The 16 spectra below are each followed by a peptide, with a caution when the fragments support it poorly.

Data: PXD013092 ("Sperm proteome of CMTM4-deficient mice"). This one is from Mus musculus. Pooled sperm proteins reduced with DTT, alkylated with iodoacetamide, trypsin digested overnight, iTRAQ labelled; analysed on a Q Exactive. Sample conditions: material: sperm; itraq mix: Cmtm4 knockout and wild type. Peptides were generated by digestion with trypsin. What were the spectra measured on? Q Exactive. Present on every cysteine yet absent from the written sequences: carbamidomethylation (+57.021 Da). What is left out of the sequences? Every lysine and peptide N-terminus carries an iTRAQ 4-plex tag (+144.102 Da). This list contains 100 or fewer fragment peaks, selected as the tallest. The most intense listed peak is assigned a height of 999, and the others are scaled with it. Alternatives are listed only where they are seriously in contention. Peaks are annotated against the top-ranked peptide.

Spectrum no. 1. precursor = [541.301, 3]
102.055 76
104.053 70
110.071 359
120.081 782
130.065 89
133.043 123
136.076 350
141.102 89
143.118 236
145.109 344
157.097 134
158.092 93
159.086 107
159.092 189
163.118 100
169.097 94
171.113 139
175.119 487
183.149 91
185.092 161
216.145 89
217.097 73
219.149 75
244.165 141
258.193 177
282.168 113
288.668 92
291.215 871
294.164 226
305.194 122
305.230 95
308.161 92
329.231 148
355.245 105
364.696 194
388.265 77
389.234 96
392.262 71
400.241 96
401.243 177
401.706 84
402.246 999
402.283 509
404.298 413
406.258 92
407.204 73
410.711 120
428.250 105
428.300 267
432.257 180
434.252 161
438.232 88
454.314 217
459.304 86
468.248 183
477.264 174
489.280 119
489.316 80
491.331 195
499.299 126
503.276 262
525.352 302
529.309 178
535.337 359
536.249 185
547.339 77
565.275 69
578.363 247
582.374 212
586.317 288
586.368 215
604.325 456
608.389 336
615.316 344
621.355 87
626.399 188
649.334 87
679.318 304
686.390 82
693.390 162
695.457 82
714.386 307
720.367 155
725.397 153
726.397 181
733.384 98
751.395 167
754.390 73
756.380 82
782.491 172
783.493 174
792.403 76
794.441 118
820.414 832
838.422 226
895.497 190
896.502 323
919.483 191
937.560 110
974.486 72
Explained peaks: nothing assigned
Proposed sequence: none found
Measured neutral mass: 1620.881 Da

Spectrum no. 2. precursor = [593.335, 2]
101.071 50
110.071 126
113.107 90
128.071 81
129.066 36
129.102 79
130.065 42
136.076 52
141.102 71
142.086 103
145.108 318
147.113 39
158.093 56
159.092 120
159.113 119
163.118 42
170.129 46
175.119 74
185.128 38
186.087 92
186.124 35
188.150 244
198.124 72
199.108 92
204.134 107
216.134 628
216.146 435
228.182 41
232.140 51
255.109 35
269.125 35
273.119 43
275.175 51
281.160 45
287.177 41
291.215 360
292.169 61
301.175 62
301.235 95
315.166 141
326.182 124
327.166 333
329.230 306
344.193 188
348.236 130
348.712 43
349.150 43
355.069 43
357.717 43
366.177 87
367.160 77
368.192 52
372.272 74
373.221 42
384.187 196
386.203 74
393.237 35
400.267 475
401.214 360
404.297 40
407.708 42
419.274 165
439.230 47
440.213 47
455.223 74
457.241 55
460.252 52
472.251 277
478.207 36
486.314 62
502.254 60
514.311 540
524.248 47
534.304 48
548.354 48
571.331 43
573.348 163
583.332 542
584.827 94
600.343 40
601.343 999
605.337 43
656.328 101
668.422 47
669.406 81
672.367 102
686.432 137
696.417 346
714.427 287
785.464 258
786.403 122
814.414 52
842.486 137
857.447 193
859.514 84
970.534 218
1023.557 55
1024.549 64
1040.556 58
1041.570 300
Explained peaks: nothing assigned
Proposed sequence: no confident match
Measured neutral mass: 1184.655 Da

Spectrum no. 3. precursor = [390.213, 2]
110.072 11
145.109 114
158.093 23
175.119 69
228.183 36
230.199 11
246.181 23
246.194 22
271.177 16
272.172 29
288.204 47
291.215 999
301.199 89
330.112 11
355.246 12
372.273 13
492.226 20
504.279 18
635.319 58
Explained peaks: nothing assigned
Proposed sequence: none found
Measured neutral mass: 778.411 Da

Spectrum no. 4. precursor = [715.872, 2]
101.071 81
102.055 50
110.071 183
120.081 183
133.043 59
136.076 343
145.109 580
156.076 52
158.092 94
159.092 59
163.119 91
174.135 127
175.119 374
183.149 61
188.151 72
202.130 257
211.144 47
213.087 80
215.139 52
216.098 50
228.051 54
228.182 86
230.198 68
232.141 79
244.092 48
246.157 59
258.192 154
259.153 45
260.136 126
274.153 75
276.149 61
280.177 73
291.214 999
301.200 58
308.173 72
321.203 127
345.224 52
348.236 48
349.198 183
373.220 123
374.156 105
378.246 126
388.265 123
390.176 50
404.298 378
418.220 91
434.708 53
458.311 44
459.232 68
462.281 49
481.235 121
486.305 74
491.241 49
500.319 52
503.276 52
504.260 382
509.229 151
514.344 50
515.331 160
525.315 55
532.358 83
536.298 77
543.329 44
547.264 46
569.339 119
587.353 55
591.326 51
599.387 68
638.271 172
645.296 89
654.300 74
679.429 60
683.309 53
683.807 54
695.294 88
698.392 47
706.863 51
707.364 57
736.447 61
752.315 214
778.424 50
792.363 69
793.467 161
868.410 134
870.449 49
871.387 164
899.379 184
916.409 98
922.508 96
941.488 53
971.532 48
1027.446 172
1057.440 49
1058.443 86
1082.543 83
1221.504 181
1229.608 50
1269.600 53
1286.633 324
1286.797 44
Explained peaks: 291.214 (y1 +K) | 404.298 (y2 +L) | 532.358 (y3 +Q) | 258.192 (b1 +L) | 418.220 (b2 +C) | 899.379 (b6) | 1027.446 (b7 +Q) | 514.344 (y3-H2O) | 515.331 (y3-NH3) | 230.198 (a1) | 871.387 (a6) | 706.863 (p-H2O^2) | 707.364 (p-NH3^2) | 101.071 (Q immonium) | 133.043 (C(cam) immonium) | 136.076 (Y immonium) | 145.109 (intact tag)
Proposed sequence: LCCYGTQLK
Confidence in the match: 50%
Measured neutral mass: 1429.729 Da

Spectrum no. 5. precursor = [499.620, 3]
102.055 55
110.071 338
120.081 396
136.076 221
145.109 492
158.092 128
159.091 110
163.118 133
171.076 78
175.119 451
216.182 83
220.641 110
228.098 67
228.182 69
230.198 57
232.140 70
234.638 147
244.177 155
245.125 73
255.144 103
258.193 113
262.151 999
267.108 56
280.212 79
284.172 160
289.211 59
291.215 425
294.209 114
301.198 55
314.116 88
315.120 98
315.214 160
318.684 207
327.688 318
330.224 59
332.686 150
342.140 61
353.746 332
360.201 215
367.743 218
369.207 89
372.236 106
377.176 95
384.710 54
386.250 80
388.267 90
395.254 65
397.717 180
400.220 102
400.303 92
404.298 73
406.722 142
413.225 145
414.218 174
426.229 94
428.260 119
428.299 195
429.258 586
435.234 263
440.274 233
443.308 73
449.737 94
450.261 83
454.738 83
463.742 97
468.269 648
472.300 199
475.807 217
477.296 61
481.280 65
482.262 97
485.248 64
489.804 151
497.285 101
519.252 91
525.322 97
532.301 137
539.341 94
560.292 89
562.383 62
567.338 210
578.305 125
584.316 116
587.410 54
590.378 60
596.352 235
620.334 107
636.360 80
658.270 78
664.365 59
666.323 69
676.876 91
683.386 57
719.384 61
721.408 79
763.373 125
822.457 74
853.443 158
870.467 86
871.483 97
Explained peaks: nothing assigned
Proposed sequence: no peptide assigned
Measured neutral mass: 1495.838 Da

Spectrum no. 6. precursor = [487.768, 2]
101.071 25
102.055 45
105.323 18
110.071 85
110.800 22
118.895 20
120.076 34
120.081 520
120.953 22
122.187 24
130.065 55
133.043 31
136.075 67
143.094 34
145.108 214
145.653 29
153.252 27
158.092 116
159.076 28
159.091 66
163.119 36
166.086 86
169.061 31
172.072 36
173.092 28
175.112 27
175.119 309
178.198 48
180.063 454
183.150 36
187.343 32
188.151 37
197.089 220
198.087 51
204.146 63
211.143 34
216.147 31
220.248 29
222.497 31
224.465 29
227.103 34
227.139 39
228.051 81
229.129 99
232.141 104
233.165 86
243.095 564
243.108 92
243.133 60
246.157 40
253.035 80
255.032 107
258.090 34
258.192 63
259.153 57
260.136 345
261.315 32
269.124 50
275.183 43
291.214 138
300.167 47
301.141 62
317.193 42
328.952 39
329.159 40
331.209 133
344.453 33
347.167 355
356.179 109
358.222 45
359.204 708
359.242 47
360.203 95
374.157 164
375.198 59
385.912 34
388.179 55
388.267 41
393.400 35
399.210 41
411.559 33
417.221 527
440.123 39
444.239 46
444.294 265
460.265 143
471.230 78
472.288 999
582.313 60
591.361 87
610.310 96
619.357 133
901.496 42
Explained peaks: nothing assigned
Proposed sequence: no reliable match
Measured neutral mass: 973.521 Da

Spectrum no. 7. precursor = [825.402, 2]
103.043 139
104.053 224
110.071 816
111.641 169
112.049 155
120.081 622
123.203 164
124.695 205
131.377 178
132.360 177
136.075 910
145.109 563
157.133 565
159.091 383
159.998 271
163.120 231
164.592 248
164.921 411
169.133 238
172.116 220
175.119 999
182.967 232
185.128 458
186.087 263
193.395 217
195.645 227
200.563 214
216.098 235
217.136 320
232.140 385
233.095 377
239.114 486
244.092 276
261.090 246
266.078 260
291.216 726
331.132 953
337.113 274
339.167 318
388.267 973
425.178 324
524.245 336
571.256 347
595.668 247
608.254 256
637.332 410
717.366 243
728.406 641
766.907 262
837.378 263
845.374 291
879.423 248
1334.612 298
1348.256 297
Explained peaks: nothing assigned
Proposed sequence: unidentified
Measured neutral mass: 1648.789 Da

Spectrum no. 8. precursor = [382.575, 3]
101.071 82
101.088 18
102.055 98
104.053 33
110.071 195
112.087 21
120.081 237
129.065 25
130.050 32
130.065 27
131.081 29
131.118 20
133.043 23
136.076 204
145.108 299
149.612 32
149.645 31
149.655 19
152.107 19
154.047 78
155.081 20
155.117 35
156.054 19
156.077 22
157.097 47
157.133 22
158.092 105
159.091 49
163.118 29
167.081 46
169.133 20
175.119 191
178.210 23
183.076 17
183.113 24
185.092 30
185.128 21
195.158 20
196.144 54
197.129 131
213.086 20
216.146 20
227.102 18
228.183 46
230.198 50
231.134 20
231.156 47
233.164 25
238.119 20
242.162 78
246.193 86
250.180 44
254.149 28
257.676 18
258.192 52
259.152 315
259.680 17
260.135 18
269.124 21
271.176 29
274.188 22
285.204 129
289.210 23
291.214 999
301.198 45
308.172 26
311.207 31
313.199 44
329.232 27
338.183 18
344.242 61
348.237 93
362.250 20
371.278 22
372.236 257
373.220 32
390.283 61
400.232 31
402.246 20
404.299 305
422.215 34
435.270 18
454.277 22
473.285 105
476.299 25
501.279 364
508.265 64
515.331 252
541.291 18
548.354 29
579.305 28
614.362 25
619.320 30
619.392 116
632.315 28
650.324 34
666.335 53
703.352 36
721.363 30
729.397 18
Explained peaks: 291.214 (y1 +K) | 404.299 (y2 +L) | 259.152 (b1 +N) | 372.236 (b2 +L) | 501.279 (b3 +E) | 614.362 (b4 +L) | 274.188 (y1-NH3) | 515.331 (y3-NH3) | 231.156 (a1) | 344.242 (a2) | 473.285 (a3) | 101.071 (Q immonium) | 102.055 (E immonium) | 145.108 (intact tag)
Proposed sequence: NLELQLK
Confidence in the match: 85%
Calculated mass: 1144.7059 Da
Intensity explained: 46%
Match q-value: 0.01
Protein match: CAP-Gly domain-containing linker protein 1 (Clip1, Q922J3)
Species: Mus musculus
Measured neutral mass: 1144.703 Da

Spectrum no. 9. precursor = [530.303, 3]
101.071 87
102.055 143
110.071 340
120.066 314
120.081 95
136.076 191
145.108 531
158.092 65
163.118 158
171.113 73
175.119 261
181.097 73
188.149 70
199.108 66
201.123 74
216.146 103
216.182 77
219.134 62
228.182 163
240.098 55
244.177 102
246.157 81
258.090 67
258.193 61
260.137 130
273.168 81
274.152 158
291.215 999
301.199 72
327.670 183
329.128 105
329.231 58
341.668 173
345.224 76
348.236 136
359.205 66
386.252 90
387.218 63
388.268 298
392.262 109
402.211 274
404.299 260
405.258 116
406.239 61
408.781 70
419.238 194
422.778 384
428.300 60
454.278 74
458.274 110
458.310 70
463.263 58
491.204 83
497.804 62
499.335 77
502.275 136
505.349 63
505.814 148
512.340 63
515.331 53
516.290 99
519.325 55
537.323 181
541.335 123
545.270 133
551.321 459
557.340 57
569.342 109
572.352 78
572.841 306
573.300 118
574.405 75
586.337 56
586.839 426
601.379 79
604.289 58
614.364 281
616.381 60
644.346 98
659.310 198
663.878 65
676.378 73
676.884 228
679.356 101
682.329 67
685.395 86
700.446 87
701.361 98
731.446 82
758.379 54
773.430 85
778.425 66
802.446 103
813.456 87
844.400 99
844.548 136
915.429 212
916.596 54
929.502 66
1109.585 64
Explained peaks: nothing assigned
Proposed sequence: unknown
Measured neutral mass: 1587.887 Da

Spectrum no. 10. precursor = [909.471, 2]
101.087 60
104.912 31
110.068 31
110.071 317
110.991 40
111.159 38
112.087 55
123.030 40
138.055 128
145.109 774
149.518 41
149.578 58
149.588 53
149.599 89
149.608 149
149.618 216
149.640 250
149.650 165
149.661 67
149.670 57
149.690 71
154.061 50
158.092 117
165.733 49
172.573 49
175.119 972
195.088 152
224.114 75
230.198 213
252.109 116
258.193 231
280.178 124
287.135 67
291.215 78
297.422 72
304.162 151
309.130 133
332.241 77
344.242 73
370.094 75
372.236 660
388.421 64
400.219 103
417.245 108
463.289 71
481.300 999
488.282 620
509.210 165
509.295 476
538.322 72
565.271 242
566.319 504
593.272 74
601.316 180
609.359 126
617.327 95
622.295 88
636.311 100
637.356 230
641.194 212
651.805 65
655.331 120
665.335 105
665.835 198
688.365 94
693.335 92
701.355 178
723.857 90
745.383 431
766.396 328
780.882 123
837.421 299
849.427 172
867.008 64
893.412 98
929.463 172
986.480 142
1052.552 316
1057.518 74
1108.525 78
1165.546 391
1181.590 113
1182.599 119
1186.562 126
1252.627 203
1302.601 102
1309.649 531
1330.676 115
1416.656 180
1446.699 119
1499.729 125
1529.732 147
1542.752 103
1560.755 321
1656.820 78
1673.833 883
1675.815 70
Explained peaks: nothing assigned
Proposed sequence: unknown
Measured neutral mass: 1816.927 Da

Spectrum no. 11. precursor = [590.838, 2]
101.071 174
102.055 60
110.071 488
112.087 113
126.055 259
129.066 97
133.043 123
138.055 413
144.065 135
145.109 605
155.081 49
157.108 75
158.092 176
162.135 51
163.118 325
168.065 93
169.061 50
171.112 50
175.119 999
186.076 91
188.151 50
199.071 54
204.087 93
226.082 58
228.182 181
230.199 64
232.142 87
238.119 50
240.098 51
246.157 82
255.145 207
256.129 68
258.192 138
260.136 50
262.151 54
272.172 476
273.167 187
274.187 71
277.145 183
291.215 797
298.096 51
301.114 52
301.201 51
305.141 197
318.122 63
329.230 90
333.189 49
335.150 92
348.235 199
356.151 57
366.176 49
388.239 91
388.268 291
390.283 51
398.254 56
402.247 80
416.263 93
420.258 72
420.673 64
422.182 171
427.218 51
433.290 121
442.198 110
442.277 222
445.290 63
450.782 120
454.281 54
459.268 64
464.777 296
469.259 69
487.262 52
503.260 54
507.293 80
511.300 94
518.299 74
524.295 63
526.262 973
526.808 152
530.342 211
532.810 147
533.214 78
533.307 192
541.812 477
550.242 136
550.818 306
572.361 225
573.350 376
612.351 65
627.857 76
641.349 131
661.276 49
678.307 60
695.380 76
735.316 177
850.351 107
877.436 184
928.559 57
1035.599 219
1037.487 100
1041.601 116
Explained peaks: nothing assigned
Proposed sequence: no reliable match
Measured neutral mass: 1179.661 Da

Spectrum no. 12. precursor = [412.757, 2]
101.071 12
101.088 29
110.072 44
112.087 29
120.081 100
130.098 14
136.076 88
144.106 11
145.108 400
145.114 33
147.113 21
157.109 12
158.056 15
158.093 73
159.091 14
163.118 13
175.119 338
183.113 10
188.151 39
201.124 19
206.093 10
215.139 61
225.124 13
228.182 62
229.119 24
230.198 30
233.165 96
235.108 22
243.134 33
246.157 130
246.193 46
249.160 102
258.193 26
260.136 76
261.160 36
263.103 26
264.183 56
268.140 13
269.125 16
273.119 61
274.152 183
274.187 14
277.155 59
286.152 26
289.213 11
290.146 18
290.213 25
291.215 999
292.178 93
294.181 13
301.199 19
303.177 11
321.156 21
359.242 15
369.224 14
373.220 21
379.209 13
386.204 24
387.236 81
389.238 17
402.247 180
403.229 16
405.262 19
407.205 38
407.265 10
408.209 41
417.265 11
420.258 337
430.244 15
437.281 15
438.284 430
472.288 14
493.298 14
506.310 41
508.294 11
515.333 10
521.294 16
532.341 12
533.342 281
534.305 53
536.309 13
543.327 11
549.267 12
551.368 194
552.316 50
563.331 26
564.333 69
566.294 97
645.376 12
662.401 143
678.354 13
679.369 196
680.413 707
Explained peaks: nothing assigned
Proposed sequence: no confident match
Measured neutral mass: 823.499 Da

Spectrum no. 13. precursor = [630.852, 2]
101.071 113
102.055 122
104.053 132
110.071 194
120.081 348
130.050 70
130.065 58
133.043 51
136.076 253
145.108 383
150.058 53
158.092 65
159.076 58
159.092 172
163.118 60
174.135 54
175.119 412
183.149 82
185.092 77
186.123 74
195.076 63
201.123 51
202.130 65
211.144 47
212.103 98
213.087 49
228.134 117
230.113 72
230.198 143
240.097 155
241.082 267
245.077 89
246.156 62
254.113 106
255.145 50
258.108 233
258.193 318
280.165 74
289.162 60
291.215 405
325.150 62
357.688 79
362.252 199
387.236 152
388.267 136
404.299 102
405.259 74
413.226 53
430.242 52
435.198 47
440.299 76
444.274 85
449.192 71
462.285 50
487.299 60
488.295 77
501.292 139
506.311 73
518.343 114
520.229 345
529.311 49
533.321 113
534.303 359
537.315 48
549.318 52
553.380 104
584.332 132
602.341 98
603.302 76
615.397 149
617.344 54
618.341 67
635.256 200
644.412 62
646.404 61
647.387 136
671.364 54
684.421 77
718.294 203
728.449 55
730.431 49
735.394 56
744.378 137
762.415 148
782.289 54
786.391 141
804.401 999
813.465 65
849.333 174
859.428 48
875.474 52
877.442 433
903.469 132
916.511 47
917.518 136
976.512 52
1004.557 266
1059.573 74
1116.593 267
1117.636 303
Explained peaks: nothing assigned
Proposed sequence: unknown
Measured neutral mass: 1259.689 Da

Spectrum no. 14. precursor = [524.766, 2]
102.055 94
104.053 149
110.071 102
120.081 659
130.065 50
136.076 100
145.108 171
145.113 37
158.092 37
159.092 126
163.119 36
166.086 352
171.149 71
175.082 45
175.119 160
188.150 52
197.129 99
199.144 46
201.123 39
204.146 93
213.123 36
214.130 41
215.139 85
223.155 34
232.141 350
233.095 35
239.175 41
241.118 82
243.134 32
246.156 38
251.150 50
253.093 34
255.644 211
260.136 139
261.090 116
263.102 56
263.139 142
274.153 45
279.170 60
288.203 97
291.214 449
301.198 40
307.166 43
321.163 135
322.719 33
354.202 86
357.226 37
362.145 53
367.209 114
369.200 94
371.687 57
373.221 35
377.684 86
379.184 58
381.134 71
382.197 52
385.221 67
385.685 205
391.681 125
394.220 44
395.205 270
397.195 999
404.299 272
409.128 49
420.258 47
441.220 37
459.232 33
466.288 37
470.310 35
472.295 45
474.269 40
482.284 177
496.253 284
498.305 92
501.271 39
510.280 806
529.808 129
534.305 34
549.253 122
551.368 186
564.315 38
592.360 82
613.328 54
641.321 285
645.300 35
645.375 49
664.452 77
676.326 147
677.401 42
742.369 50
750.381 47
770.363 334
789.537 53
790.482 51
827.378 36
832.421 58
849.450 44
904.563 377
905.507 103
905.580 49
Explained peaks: nothing assigned
Proposed sequence: no peptide assigned
Measured neutral mass: 1047.517 Da

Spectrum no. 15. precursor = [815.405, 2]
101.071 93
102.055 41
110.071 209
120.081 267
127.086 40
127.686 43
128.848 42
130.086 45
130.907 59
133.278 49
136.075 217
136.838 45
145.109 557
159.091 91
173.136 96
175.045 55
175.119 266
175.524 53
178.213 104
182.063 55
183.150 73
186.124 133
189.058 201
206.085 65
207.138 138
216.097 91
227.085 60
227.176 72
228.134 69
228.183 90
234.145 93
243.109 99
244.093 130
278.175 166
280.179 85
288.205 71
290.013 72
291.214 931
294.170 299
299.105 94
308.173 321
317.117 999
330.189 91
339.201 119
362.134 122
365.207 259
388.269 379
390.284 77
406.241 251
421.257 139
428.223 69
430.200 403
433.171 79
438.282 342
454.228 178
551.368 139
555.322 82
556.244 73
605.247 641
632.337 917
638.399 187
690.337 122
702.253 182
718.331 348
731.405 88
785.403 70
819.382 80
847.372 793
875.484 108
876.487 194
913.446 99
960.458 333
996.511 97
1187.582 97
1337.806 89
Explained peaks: nothing assigned
Proposed sequence: no reliable match
Measured neutral mass: 1628.795 Da

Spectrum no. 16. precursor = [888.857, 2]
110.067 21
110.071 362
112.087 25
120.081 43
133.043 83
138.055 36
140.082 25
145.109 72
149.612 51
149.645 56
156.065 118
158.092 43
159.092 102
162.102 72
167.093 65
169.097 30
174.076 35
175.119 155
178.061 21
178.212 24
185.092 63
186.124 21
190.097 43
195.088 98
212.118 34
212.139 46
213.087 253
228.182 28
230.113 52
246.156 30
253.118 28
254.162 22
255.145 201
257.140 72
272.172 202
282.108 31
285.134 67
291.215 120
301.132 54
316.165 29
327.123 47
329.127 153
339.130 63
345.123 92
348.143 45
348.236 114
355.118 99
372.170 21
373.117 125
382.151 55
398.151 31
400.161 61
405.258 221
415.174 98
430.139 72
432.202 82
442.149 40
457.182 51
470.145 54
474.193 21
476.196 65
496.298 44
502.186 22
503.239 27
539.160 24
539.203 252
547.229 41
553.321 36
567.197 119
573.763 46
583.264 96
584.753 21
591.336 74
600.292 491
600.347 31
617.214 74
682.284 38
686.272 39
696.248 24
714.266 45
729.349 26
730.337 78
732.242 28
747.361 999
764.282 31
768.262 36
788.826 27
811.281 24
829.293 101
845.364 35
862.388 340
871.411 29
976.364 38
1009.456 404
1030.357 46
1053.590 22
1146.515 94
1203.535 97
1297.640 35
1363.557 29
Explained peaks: nothing assigned
Proposed sequence: none found
Measured neutral mass: 1775.699 Da